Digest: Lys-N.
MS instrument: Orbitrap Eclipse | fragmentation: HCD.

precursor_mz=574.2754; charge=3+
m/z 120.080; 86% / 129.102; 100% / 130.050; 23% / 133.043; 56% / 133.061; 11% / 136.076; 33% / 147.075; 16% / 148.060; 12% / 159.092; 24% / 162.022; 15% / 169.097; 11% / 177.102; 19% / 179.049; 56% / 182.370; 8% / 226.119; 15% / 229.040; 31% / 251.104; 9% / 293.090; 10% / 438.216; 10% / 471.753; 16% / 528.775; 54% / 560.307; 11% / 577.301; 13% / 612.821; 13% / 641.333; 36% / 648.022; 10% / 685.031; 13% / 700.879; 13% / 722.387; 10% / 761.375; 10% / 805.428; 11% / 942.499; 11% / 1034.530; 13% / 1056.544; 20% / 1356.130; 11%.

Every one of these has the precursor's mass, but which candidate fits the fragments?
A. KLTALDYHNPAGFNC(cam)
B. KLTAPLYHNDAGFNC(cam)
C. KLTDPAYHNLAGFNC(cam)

KLTALDYHNPAGFNC(cam), labeled A. A count of matched b and y ions gives 9 for A, 5 for B and 5 for C.

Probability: 0.99
Assignments:
179.049: y1
293.090: y2
942.499: b8
471.753: b8(2+)
1056.544: b9
528.775: b9(2+)
577.301: b10(2+)
612.821: b11(2+)
641.333: b12(2+)
169.097: internal PA
226.119: internal PAG
120.080: imm. F
133.043: imm. C(cam)
136.076: imm. Y